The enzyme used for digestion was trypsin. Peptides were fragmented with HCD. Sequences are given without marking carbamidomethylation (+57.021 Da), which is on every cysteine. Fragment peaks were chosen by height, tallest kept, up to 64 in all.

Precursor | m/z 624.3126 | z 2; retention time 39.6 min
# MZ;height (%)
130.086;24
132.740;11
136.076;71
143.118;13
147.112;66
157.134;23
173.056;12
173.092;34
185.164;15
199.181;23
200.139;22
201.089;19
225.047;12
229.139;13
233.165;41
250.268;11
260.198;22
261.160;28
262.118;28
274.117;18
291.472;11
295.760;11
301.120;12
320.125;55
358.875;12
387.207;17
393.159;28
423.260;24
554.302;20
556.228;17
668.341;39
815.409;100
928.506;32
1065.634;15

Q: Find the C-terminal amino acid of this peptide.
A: Lysine, i.e. K.

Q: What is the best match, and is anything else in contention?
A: GDFLFNMYLK
Est. probability: 99%

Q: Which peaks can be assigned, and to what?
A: y(1) +K = 147.112 | y(2) +L = 260.198 | y(3) +Y = 423.260 | y(4) +M = 554.302 | y(5) +N = 668.341 | y(6) +F = 815.409 | y(7) +L = 928.506 | b(2) +GD = 173.056 | b(3) +F = 320.125 | y(1)-NH3 = 130.086 | internal-FL-CO = 233.165 | internal-FL = 261.160 | internal-FN = 262.118 | internal-FNM = 393.159 | immonium Y = 136.076

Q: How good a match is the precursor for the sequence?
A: The calculated m/z is 624.3101, so the error is +4.0 ppm.

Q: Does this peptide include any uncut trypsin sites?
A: None.

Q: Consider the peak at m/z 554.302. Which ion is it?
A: The annotation at m/z 554.302 is y(4), which stands for the last 4 residues (MYLK), charge 1+.